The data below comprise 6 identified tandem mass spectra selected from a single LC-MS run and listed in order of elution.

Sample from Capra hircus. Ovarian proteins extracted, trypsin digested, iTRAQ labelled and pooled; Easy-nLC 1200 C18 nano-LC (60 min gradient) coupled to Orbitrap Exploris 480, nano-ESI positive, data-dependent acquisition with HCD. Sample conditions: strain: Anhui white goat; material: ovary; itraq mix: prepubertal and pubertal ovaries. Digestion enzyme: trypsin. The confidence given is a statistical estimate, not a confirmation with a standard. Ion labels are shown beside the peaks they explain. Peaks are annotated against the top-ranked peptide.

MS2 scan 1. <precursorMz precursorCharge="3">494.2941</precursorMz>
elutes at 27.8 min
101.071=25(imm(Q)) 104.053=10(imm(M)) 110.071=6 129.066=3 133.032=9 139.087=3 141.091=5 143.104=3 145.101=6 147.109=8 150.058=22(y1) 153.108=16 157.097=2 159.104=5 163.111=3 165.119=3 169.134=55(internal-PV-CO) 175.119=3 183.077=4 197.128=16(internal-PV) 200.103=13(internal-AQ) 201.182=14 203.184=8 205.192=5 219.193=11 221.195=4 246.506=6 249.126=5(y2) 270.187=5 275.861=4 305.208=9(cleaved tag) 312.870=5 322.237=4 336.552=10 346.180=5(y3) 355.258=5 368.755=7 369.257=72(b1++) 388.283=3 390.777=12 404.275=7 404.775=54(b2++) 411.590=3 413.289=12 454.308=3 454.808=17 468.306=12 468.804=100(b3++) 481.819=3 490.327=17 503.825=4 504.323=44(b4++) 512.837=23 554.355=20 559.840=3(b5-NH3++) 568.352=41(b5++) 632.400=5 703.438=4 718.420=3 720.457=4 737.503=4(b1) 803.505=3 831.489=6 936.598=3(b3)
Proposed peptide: (itraq8)-K(itraq8)AQAQPVM - 99%
Modifications: an iTRAQ 8-plex tag on the N-terminus and an iTRAQ 8-plex tag on K1; Bond coverage: 7 of 7; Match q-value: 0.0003

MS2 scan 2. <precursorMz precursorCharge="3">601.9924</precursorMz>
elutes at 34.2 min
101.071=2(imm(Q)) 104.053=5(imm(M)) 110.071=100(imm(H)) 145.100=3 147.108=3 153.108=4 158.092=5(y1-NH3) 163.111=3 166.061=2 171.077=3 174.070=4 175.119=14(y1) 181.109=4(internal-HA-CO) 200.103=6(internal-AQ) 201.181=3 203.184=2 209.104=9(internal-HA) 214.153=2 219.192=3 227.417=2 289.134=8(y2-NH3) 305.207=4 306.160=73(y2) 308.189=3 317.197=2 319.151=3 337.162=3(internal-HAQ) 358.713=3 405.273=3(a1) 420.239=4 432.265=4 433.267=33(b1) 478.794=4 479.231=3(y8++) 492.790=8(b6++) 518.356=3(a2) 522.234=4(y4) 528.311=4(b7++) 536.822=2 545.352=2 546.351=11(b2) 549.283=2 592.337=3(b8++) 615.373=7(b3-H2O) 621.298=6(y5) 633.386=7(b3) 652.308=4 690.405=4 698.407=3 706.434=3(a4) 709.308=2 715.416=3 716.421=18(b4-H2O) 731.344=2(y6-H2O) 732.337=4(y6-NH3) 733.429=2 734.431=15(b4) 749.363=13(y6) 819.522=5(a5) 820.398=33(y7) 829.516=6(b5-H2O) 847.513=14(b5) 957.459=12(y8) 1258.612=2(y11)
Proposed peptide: (itraq8)-QISTLHAQVTDMR - 99%
Modifications: an iTRAQ 8-plex tag on the N-terminus; Bond coverage: 11 of 12; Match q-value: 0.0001

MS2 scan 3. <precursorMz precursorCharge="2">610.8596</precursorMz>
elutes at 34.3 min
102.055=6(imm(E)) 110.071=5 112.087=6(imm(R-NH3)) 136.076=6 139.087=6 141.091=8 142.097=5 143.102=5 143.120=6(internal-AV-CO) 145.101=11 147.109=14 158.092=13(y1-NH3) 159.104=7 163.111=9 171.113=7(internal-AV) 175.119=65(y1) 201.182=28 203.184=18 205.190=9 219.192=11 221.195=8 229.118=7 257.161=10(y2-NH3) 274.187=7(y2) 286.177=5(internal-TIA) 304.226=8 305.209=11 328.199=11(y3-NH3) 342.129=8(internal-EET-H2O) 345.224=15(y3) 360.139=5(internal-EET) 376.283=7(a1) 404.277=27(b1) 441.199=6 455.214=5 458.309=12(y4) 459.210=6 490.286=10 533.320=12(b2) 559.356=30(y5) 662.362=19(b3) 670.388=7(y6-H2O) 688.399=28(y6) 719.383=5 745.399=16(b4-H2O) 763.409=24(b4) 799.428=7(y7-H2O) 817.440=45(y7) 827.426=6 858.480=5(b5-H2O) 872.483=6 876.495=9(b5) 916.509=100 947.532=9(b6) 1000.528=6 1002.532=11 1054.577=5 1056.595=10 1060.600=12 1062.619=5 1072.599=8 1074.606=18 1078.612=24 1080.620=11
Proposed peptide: (itraq8)-VEETIAVR - 99%
Modifications: an iTRAQ 8-plex tag on the N-terminus; Bond coverage: 7 of 7; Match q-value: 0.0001

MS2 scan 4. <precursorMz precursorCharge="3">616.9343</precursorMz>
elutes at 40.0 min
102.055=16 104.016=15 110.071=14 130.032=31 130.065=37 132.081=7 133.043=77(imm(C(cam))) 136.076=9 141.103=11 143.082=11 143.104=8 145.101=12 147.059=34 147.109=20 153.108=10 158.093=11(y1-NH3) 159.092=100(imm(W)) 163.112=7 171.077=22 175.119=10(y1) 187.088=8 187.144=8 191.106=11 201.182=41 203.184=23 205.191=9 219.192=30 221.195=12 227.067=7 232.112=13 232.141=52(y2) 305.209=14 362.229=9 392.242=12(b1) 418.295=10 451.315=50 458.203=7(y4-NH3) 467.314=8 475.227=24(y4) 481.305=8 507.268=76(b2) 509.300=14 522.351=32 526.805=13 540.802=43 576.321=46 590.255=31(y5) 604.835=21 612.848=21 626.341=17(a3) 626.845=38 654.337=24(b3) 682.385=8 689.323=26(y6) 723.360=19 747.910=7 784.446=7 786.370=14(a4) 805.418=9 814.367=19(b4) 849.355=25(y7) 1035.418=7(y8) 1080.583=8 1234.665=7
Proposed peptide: (itraq8)-SDFC(cam)WC(cam)VDQDGR - 99%
Modifications: an iTRAQ 8-plex tag on the N-terminus, carbamidomethylation on C4 and carbamidomethylation on C6; Bond coverage: 10 of 11; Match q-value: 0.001

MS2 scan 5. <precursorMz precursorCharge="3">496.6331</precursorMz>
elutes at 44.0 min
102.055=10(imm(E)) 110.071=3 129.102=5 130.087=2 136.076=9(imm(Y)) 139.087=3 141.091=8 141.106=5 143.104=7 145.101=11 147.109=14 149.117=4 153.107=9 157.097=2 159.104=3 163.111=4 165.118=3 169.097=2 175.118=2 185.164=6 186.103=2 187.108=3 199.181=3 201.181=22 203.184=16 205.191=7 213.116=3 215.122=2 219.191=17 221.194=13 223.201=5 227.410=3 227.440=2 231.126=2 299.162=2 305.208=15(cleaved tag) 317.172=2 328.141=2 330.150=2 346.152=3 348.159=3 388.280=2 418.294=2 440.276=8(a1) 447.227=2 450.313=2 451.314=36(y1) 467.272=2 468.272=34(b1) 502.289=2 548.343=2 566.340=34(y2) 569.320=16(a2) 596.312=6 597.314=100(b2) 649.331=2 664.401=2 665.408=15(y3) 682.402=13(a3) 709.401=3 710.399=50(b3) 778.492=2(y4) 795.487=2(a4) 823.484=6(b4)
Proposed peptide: (itraq8)-YELIVDK(itraq8) - 99%
Modifications: an iTRAQ 8-plex tag on the N-terminus and an iTRAQ 8-plex tag on K7; Bond coverage: 6 of 6; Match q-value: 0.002

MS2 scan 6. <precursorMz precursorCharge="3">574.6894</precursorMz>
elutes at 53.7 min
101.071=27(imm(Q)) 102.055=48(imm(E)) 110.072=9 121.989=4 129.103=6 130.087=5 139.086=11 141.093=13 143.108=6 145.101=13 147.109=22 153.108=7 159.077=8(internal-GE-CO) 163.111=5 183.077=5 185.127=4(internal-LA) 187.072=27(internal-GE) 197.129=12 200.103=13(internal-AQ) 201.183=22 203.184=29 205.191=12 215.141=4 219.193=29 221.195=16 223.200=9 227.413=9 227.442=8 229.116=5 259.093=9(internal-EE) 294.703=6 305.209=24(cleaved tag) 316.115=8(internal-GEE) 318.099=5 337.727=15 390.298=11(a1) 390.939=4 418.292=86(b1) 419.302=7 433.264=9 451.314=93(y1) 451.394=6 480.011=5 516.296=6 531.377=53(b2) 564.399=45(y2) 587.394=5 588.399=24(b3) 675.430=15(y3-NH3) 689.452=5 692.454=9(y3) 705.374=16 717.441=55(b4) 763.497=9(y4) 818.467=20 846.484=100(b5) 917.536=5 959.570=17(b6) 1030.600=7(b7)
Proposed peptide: (itraq8)-LIGEELAQLK(itraq8) - 99%
Modifications: an iTRAQ 8-plex tag on the N-terminus and an iTRAQ 8-plex tag on K10; Bond coverage: 9 of 9; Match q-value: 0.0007